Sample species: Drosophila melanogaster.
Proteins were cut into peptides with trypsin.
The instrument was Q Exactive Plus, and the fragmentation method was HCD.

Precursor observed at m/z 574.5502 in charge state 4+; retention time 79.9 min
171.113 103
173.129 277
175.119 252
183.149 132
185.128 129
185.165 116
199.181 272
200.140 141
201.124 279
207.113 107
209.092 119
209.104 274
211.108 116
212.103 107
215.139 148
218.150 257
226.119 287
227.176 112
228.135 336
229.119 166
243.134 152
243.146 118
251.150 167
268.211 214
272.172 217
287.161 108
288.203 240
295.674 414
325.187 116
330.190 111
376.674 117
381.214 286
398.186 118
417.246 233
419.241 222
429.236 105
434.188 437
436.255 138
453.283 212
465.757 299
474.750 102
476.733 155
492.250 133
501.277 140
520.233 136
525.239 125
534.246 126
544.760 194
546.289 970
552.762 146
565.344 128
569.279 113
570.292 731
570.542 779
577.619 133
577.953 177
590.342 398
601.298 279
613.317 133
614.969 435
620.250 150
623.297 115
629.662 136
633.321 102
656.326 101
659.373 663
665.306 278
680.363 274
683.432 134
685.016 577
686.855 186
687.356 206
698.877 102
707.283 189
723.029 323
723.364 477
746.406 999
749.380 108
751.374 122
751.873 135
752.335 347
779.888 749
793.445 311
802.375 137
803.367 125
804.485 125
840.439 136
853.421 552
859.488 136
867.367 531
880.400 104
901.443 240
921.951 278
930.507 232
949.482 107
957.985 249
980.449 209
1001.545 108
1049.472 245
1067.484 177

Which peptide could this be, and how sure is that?
KNPIHFGEFSHAHLDAIYAK (confident)

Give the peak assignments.
* 200.140 = y2-18
* 201.124 = y2-17
* 218.150 = y2
* 226.119 = b2-17
* 243.146 = b2
* 287.161 = b5-17^2
* 295.674 = b5^2
* 325.187 = int NPI
* 381.214 = y3
* 436.255 = b4-17
* 453.283 = b4
* 465.757 = y8^2
* 501.277 = y9^2
* 569.279 = y15^3
* 570.292 = p-17^4
* 570.542 = p-17^4 iso1
* 577.619 = b15^3
* 577.953 = b15^3 iso1
* 590.342 = b5
* 601.298 = b16^3
* 613.317 = y11^2
* 614.969 = y16^3
* 680.363 = y6
* 685.016 = y18^3
* 686.855 = y12^2
* 687.356 = y12^2 iso1
* 723.029 = y19^3
* 723.364 = y19^3 iso1
* 751.374 = y13^2
* 751.873 = b13^2
* 779.888 = y14^2
* 793.445 = y7
* 853.421 = y15^2
* 901.443 = b16^2
* 921.951 = y16^2
* 930.507 = y8
* 957.985 = b17^2
* 1001.545 = y9

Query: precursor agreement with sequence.
Taking 574.5472 as the calculated m/z, the error equals +5.2 ppm.

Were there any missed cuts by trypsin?
1 missed, following K1.

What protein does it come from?
Tyrosyl-DNA phosphodiesterase 1 (Tdp1, Q9VQM4), residues 13 to 32.